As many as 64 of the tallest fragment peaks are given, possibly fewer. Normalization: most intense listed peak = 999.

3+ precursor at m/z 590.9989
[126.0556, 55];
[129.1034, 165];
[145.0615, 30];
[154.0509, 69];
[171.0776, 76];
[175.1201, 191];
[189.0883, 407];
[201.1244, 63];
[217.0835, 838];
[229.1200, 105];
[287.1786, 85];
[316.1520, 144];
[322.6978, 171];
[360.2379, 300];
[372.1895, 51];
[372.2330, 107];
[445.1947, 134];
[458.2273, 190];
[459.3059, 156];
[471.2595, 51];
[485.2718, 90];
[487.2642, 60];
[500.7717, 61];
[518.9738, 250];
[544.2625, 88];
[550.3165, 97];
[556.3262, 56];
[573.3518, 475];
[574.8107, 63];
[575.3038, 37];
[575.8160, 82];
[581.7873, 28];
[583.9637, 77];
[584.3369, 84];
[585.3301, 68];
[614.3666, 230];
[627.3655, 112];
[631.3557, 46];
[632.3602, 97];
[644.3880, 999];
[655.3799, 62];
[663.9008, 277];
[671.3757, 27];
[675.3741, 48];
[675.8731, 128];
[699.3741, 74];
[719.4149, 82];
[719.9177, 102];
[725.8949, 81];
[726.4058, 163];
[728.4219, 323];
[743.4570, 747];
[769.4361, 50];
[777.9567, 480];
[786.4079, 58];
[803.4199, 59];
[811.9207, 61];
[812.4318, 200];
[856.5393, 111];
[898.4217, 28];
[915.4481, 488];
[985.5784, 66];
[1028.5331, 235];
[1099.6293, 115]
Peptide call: SEVEVKNEIVANVGKR [99%]
Elemental formula: C75H131N23O26; Precursor error: +6.4 ppm; Cleavages seen: 13 of 15; Neutral mass: 1769.975 Da; Residues the ladder does not order: S1-E2, G14-K15
Fragment assignments: 175.12 [y(1)], 189.09 [a(2)], 201.12 [EV-CO internal], 217.08 [b(2)], 229.12 [EV internal], 287.18 [y(5)++], 316.15 [b(3)], 322.70 [y(6)++], 360.24 [y(3)], 372.19 [KNE internal], 372.23 [y(7)++], 445.19 [b(4)], 458.23 [b(8)++], 459.31 [y(4)], 471.26 [EVKN internal], 485.27 [KNEI internal], 518.97 [y(14)+++], 544.26 [b(5)], 550.32 [y(10)++], 556.33 [y(5)-NH3], 573.35 [y(5)], 614.37 [y(11)++], 627.37 [y(6)-NH3], 644.39 [y(6)], 663.90 [y(12)++], 719.41 [y(13)-H2O++], 719.92 [y(13)-H2O++ 13C], 728.42 [y(13)++], 743.46 [y(7)], 769.44 [y(14)-NH3++], 777.96 [y(14)++], 786.41 [b(7)], 856.54 [y(8)], 898.42 [b(8)-NH3], 915.45 [b(8)], 985.58 [y(9)], 1028.53 [b(9)], 1099.63 [y(10)]

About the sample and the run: Taxonomy: Homo sapiens. Spectra were acquired by HCD fragmentation.